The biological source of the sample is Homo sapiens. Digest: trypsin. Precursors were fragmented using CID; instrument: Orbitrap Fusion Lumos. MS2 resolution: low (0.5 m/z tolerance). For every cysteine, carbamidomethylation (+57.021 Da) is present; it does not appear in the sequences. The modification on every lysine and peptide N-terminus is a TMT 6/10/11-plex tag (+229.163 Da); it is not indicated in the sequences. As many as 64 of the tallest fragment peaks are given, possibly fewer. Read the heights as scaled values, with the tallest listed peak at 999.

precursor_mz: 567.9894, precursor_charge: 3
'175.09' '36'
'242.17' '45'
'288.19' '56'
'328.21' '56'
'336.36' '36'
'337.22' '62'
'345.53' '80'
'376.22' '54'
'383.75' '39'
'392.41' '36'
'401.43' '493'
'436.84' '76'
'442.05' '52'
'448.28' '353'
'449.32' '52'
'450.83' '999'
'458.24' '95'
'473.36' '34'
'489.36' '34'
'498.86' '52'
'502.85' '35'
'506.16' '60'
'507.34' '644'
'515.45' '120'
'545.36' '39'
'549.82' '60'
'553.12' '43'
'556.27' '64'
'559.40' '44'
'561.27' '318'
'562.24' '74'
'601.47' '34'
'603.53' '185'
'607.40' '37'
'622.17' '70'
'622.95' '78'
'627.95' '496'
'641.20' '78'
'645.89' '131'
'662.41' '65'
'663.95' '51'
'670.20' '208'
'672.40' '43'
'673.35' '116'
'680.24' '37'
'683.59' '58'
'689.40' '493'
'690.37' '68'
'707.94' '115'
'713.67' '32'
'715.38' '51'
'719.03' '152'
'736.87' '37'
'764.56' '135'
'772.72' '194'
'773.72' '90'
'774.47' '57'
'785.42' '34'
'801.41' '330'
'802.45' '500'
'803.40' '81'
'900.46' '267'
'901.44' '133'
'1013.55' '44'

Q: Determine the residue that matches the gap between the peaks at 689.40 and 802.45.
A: The spacing comes out at 113.05. That corresponds to leucine or isoleucine (L/I), residue mass 113.08.

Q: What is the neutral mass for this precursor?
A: With 1.00728 as the proton mass, (m/z − 1.00728) × 3 = 1700.946 Da.

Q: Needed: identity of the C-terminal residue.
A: Arginine, R.

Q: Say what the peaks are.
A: 450.83 (b6²⁺) | 507.34 (b7²⁺) | 802.45 (y6) | 627.95 (b9²⁺) | 689.40 (y5) | 401.43 (y6²⁺ or b5²⁺) | 448.28 (y3) | 801.41 (b5) | 561.27 (y4) | 900.46 (b6) | 764.56 (b11²⁺) | 515.45 (y8²⁺) | 673.35 (b4) | 707.94 (b10²⁺) | 458.24 (b2) | 803.40 (y6 iso1) | 622.95 (y10²⁺) | 562.24 (y4 iso1) | 690.37 (y5 iso1) | 288.19 (y2) | 449.32 (y3 iso1) | 1013.55 (b7) | 545.36 (b3) | 175.09 (y1) | 785.42 (y6-NH3)

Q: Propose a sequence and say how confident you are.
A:
1) LDSQQVLQLCLR, probability 0.99

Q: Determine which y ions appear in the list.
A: y1, y2, y3, y4, y5, y6, y8 and y10.

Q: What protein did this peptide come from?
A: BLOC-1-related complex subunit 5 (BORCS5, Q969J3), residues 84 to 95.

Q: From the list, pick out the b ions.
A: b2, b3, b4, b5, b6, b7, b9, b10 and b11.